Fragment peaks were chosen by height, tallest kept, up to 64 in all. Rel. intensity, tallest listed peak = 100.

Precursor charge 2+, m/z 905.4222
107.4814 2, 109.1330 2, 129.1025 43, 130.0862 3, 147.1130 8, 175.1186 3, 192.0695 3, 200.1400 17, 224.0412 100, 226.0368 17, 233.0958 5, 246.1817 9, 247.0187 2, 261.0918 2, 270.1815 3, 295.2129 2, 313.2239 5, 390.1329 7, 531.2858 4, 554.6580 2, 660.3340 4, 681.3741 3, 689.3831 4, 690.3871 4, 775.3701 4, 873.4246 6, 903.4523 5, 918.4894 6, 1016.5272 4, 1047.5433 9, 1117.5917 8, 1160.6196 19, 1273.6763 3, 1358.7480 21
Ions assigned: 175.12 [y1+ +R] | 531.29 [y5+] | 660.33 [y6+ +E] | 775.37 [y7+ +D] | 903.45 [y8+ +K] | 1016.53 [y9+ +I] | 1117.59 [y10+ +T] | 1273.68 [y12+ +GV] | 261.09 [b2+ +ME] | 390.13 [b3+ +E] | 233.10 [a2+] | 873.42 [p-CH4SO++]
ID: MEEM[+15.9949]GVTIKDEGEGLR (prob. 90%)
PTMs: oxidation on M4
Chemical formula: C73H124N20O29S2
Calculated monoisotopic mass: 1808.8285 Da
Error: +0.8 ppm
Bond coverage: 10 of 15
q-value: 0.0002
From protein: UDP-N-acetylglucosamine 1-carboxyvinyltransferase 1 (murAA, P70965)
Position in protein: 268-283
Protein's organism: Bacillus subtilis
Observed mass: 1808.830 Da

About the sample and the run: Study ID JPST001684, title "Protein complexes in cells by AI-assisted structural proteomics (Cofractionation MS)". The origin of the sample is Bacillus subtilis subsp. subtilis str. 168. Sample conditions: strain: 168. Proteolytic enzyme: trypsin. The instrument used was Q Exactive.